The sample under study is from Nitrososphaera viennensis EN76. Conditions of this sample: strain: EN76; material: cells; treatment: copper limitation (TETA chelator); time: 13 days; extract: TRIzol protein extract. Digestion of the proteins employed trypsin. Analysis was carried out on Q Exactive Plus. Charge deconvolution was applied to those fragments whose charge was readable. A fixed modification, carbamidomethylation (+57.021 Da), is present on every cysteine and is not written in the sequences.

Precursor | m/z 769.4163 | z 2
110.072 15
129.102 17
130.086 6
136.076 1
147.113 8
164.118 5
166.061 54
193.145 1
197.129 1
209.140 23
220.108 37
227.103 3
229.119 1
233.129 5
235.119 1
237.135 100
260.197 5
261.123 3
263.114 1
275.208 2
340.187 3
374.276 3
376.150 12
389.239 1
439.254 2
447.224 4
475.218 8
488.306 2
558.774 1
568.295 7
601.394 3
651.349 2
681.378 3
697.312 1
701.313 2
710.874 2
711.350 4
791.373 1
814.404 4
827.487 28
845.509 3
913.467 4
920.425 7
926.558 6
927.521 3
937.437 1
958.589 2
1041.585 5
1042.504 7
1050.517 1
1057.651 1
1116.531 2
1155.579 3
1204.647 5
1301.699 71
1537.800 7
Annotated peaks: 147.113: y1 +K | 260.197: y2 +I | 389.239: y3 +E | 488.306: y4 +V | 601.394: y5 +I | 827.487: y7 +PE | 926.558: y8 +V | 1041.585: y9 +D | 1204.647: y10 +Y | 1301.699: y11 +P | 651.349: y11^2 | 237.135: b2 +VH | 711.350: b6 | 937.437: b8 +PE | 1050.517: b9 +I | 129.102: y1-18 | 130.086: y1-17 | 710.874: y12-18^2 | 209.140: a2 | 197.129: VP internal | 227.103: PE internal | 229.119: VE internal | 233.129: PY-28 internal | 235.119: HP internal | 261.123: PY internal | 340.187: PEI internal | 376.150: PYD internal | 439.254: VPEI internal | 475.218: PYDV internal | 568.295: PEIVE internal | 681.378: PEIVEI internal | 701.313: PYDVPE internal | 110.072: imm(H) | 136.076: imm(Y)
Likeliest peptide: VHPYDVPEIVEIK, probability 99%
Mods: none
Mass error: -0.5 ppm
Matched intensity: 70%
Bond coverage: 10 of 12
Source protein: Putative cutA1 divalent ion tolerance protein (NVIE_007580, A0A060HP60)
Neutral mass: 1536.818 Da
Order not shown by the fragments: V1-H2, P7-E8